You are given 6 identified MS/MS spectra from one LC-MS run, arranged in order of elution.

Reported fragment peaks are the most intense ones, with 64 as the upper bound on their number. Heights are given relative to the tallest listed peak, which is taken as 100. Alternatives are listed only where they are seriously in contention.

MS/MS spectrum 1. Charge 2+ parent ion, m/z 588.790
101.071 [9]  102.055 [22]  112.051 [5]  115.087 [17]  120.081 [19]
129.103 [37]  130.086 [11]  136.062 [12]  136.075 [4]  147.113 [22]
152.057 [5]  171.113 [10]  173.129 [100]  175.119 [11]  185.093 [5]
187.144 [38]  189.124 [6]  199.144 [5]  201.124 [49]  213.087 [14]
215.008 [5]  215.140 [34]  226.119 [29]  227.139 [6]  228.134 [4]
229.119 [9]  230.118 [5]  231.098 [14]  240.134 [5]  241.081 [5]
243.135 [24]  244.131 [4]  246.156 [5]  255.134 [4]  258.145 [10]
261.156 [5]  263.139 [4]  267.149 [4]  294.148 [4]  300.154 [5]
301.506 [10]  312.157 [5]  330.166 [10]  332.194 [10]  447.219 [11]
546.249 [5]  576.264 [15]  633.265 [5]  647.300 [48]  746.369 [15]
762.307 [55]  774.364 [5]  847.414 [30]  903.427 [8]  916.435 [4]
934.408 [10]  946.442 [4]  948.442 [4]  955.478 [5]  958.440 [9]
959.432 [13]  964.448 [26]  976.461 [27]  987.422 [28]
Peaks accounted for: 147.113 = y1, 332.194 = y3, 447.219 = y4, 576.264 = y5, 647.300 = y6, 746.369 = y7, 847.414 = y8, 976.461 = y9, 201.124 = b2, 330.166 = b3, 959.432 = b9, 129.103 = y1-H2O, 130.086 = y1-NH3, 312.157 = b3-H2O, 173.129 = a2, 300.154 = internal VAE, 102.055 = imm. E
Peptide candidates:
1. SLETVAEN(deam)NAK (prob. 0.90)
2. SLETVAENN(deam)AK (prob. 0.05)
Molecular formula: C48H81N13O21; Calculated mass: 1175.5670 Da; Matched intensity: 45%; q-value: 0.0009; Species: Gallus gallus; Measured neutral mass: 1175.565 Da

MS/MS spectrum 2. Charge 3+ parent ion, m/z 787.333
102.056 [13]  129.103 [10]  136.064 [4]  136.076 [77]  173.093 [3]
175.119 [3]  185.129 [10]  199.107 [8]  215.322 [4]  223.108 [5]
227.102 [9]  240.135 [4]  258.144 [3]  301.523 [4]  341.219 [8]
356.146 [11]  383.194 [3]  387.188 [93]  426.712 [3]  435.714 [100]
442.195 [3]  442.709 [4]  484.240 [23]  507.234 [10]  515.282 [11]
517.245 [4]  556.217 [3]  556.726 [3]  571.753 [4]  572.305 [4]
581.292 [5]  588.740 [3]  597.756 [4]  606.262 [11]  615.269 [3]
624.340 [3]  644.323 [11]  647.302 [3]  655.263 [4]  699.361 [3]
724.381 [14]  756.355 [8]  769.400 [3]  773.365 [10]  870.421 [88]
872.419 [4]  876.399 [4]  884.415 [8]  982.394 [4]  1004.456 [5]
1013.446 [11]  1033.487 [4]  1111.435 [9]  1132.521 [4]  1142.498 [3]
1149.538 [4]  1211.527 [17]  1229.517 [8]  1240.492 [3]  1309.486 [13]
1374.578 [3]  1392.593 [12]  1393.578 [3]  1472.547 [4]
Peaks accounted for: 387.188 = y4, 515.282 = y5, 258.144 = y5++, 644.323 = y6, 773.365 = y7, 870.421 = y8, 435.714 = y8++, 1033.487 = y9, 517.245 = y9++, 173.093 = b3++, 572.305 = b5, 982.394 = b8, 1111.435 = b9, 556.217 = b9++, 1240.492 = b10, 426.712 = y8-H2O++, 199.107 = b2-NH3, 442.195 = b4-NH3, 756.355 = b7-H3PO4, 884.415 = b8-H3PO4, 442.709 = b8-H3PO4++, 1013.446 = b9-H3PO4, 507.234 = b9-H3PO4++, 1142.498 = b10-H3PO4, 571.753 = b10-H3PO4++, 1229.517 = b11-H3PO4, 1309.486 = b11-H2O, 615.269 = b11-H3PO4++, 1392.593 = b12-H3PO4, 1472.547 = b12-H2O, 227.102 = internal PE, 356.146 = internal PEE, 484.240 = internal PEEK, 581.292 = internal PEEKP, 102.056 = imm. E, 136.076 = imm. Y
Peptide candidates:
1. KSENLS(ph)DQEESYPEEKPPSS (prob. 0.98)
Molecular formula: C95H147N24O44P; Calculated mass: 2358.9741 Da; Matched intensity: 80%; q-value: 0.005; Species: Gallus gallus; Measured neutral mass: 2358.977 Da

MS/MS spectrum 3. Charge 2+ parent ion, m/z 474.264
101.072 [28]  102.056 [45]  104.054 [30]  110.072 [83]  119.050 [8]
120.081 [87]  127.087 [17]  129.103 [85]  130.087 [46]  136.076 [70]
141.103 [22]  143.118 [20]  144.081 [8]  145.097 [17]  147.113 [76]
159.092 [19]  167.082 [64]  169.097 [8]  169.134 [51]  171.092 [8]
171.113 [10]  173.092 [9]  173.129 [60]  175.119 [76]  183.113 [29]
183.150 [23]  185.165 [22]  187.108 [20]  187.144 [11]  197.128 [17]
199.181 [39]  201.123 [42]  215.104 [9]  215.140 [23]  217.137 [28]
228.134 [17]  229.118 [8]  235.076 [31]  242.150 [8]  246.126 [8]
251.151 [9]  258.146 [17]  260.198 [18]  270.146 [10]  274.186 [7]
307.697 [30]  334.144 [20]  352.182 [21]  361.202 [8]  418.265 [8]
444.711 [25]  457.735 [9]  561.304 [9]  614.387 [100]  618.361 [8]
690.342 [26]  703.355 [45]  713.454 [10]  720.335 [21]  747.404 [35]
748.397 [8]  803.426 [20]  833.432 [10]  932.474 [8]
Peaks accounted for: 147.113 = y1, 418.265 = y4, 614.387 = y6, 307.697 = y6++, 713.454 = y7, 235.076 = b2, 334.144 = b3, 129.103 = y1-H2O, 130.087 = y1-NH3, 201.123 = y4-NH3++, 270.146 = b3-CH4SO, 104.054 = imm. M
Peptide candidates:
1. M(ox)SVPVLGTK (prob. 0.95)
Molecular formula: C41H74N10O13S; Calculated mass: 946.5158 Da; Matched intensity: 28%; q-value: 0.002; Species: Gallus gallus; Measured neutral mass: 946.513 Da; Cleavage: one end was not made by the enzyme

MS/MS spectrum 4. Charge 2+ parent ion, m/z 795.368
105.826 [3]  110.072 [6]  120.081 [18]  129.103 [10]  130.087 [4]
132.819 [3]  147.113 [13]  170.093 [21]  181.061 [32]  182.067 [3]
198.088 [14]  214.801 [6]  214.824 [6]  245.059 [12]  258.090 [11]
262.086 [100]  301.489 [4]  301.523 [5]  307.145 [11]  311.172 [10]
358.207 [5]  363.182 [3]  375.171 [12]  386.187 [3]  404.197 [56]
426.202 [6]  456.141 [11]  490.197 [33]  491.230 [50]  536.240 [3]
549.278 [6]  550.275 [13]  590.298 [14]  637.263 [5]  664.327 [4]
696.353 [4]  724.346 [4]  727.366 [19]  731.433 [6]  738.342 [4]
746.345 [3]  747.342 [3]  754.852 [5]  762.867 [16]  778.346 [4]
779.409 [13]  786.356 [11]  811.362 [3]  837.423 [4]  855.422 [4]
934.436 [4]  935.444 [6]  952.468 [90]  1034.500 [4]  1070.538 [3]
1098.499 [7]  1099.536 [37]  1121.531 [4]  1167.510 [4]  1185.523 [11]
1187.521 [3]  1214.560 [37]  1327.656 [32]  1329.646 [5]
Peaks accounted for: 147.113 = y1, 307.145 = y2, 404.197 = y3, 491.230 = y4, 590.298 = y5, 727.366 = y6, 855.422 = y7, 952.468 = y8, 1099.536 = y9, 550.275 = y9++, 1214.560 = y10, 1327.656 = y11, 664.327 = y11++, 262.086 = b2, 375.171 = b3, 490.197 = b4, 637.263 = b5, 1098.499 = b9, 1185.523 = b10, 129.103 = y1-H2O, 130.087 = y1-NH3, 386.187 = y3-H2O, 935.444 = y8-NH3, 198.088 = b2-CH4SO, 245.059 = b2-NH3, 311.172 = b3-CH4SO, 426.202 = b4-CH4SO, 1034.500 = b9-CH4SO, 1167.510 = b10-H2O, 762.867 = precursor-CH4SO++, 786.356 = precursor-NH3++, 258.090 = internal PC(cam), 549.278 = internal PQHVS, 110.072 = imm. H, 120.081 = imm. F
Peptide candidates:
1. NM(ox)LDFPQHVSPC(cam)K at M+1 (prob. 0.99)
Molecular formula: C68H105N19O21S2; Calculated mass: 1587.7174 Da; Matched intensity: 79%; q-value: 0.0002; Species: Gallus gallus; Measured neutral mass: 1588.721 Da (M+1 peak)

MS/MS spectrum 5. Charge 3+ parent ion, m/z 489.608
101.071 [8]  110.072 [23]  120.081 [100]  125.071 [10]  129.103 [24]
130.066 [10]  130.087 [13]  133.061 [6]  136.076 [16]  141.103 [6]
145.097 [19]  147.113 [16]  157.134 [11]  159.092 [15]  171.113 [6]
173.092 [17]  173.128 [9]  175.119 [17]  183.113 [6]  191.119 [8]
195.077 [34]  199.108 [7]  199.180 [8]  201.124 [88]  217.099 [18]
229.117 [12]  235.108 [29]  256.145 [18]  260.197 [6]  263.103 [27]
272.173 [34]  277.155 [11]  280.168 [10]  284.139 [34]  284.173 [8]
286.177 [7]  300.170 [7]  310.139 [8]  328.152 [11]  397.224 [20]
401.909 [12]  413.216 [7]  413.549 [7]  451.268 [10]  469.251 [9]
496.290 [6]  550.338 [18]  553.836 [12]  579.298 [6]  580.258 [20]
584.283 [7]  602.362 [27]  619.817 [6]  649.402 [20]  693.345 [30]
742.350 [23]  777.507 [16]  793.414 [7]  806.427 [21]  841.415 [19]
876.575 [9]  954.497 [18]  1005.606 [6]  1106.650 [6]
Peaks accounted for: 175.119 = y1, 451.268 = y3, 550.338 = y4, 649.402 = y5, 777.507 = y6, 876.575 = y7, 1005.606 = y8, 1106.650 = y9, 553.836 = y9++, 602.362 = y10++, 401.909 = y10+++, 263.103 = b2, 235.108 = a2, 310.139 = internal PTE-H2O, 328.152 = internal PTE, 120.081 = imm. F, 136.076 = imm. Y
Peptide candidates:
1. FDPTEVKVVYLR at M+1 (prob. 0.99)
Molecular formula: C69H108N16O19; Calculated mass: 1464.7977 Da; Matched intensity: 32%; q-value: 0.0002; Species: Gallus gallus; Measured neutral mass: 1465.802 Da (M+1 peak)

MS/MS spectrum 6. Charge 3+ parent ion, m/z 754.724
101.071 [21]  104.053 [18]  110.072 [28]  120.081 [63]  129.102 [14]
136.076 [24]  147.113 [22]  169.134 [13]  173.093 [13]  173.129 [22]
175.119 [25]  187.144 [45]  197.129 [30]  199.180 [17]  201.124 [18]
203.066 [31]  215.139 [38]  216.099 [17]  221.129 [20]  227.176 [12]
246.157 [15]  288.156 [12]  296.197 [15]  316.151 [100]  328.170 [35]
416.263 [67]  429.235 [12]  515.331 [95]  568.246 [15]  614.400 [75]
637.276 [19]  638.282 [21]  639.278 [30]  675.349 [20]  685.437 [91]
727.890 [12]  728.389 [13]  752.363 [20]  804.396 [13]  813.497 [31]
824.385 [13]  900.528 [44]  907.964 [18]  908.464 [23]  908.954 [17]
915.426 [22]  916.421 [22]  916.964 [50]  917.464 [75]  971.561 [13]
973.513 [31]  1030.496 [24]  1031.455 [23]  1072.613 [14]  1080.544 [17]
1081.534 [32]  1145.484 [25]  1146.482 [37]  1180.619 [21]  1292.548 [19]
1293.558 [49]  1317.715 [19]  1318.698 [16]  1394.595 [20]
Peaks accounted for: 175.119 = y1, 246.157 = y2, 416.263 = y4, 515.331 = y5, 614.400 = y6, 685.437 = y7, 813.497 = y8, 900.528 = y9, 971.561 = y10, 1072.613 = y11, 1317.715 = y14, 727.890 = y15++, 916.964 = y19++, 973.513 = y20++, 203.066 = b2, 316.151 = b3, 429.235 = b4, 824.385 = b17++, 907.964 = y19-H2O++, 288.156 = a3, 173.093 = internal AT, 199.180 = internal LL-CO, 216.099 = internal SQ, 227.176 = internal LL, 101.071 = imm. Q, 110.072 = imm. H, 120.081 = imm. F, 728.389 = y15++ 13C, 908.464 = y19-H2O++ 13C, 917.464 = y19++ 13C
Peptide candidates:
1. SDLLGSSFHSSATASQAVVGIAR at M+1 (prob. 0.99)
Molecular formula: C96H157N29O34; Calculated mass: 2260.1448 Da; Matched intensity: 57%; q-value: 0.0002; Species: Gallus gallus; Measured neutral mass: 2261.150 Da (M+1 peak)

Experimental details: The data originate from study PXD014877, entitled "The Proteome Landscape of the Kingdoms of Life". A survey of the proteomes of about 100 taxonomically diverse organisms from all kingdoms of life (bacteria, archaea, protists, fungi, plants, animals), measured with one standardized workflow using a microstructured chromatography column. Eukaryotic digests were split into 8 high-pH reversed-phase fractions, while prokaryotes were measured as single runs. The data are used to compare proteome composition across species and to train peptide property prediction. Proteins were subjected to digestion with trypsin. Fragmentation by HCD; spectra measured on Q Exactive.